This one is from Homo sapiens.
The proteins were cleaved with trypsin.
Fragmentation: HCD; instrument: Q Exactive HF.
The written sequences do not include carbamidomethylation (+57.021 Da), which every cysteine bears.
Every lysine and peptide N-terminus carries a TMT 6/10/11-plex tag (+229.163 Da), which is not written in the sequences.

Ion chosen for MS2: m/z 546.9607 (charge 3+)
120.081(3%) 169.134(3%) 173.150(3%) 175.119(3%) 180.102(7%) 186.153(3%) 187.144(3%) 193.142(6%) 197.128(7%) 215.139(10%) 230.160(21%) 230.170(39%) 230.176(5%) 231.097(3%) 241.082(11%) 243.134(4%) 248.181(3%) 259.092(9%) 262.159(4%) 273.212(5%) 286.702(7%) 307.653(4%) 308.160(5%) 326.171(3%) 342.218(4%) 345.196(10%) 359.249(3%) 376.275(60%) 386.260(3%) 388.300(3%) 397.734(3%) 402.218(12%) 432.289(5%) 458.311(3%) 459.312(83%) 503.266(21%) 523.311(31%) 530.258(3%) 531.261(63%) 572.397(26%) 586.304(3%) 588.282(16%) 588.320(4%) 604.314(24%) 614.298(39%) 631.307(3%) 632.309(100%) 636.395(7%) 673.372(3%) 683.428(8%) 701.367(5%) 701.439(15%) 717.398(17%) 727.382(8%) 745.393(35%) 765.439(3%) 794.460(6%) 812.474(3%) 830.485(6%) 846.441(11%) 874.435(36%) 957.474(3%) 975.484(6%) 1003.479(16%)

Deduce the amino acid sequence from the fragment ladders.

The precursor ion (m/z 546.9607, charge 3+) has a neutral mass of 1637.860 Da.

y ladder, read from the C-terminal end, beginning with water plus a proton (19.018):
y1 376.275: +357.257 = K(+229.16)
y2 523.311: +147.036 = M(+15.99)
y3 636.395: +113.084 = L/I
y4 765.439: +129.044 = E
End of the y ladder to MH+: 873.43 = a gap that this step does not resolve

The b-ion series, read from the N-terminus, with a start of 1.007 (one proton):
b1 345.196: +344.189 = D with the terminal +229.16
b2 402.218: +57.022 = G
b3 531.261: +129.043 = E
b4 632.309: +101.048 = T
b5 745.393: +113.084 = L/I
b6 874.435: +129.042 = E
b7 1003.479: +129.044 = E
What remains between the final b ion and the whole peptide (MH+, less water)? 617.38 = a gap that this step does not resolve

Spectrum assigned to DGETLEELM(+15.99)K (calc. 1637.859 Da). The steps do not tell L from I, so the letters chosen there are not shown by the ladders.

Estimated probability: 99%
Interpreted peaks: [(187.144, "internal TL-CO"), (197.128, "internal TL-H2O"), (215.139, "internal TL"), (230.160, "y2-CH4SO^2"), (230.170, "whole tag"), (231.097, "internal ET"), (241.082, "internal EE-H2O"), (243.134, "internal LE"), (259.092, "internal EE"), (262.159, "y2^2"), (345.196, "b1"), (359.249, "y1-NH3"), (376.275, "y1"), (402.218, "b2"), (459.312, "y2-CH4SO"), (503.266, "a3"), (523.311, "y2"), (531.261, "b3"), (572.397, "y3-CH4SO"), (604.314, "a4"), (614.298, "b4-H2O"), (632.309, "b4"), (636.395, "y3"), (701.439, "y4-CH4SO"), (717.398, "a5"), (727.382, "b5-H2O"), (745.393, "b5"), (765.439, "y4"), (830.485, "y5-CH4SO"), (846.441, "a6"), (874.435, "b6"), (975.484, "a7"), (1003.479, "b7")]